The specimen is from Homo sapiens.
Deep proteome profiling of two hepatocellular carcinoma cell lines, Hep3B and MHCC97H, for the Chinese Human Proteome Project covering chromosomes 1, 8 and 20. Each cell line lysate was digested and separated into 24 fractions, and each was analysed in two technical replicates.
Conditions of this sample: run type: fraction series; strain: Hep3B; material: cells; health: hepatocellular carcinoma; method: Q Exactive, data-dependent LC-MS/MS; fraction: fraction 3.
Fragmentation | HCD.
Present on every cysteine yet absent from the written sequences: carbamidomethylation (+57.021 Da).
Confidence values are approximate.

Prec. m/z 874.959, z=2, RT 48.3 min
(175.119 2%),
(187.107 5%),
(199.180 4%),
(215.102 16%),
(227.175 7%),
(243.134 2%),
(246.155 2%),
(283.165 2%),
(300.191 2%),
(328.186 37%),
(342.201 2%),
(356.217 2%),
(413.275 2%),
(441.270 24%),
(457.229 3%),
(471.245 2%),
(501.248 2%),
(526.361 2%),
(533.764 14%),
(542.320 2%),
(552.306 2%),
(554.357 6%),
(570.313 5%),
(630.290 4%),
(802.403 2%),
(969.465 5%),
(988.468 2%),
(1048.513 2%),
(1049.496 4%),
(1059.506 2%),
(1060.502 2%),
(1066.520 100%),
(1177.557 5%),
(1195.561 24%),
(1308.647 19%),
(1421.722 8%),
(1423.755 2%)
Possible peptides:
#1 DVILLEPPLEEYYR (firm, 99%)
Formula: C82H125N17O25 | Matched intensity: 91% | From protein: N(6)-adenosine-methyltransferase non-catalytic subunit METTL14 (METTL14, Q9HCE5) | Position in protein: 187-200
Peak identities: y1 (175.12) | y3 (501.25) | y4 (630.29) | y7 (969.47) | y8 (1066.52) | y8(2+) (533.76) | y9 (1195.56) | y10 (1308.65) | y11 (1421.72) | b2 (215.10) | b3 (328.19) | b4 (441.27) | b5 (554.36) | y8-H2O (1048.51) | y8-NH3 (1049.50) | y9-H2O (1177.56) | a2 (187.11) | a3 (300.19) | a4 (413.28) | a5 (526.36) | internal IL-CO (199.18) | internal IL (227.18) | internal LE (243.13) | internal LLE (356.22)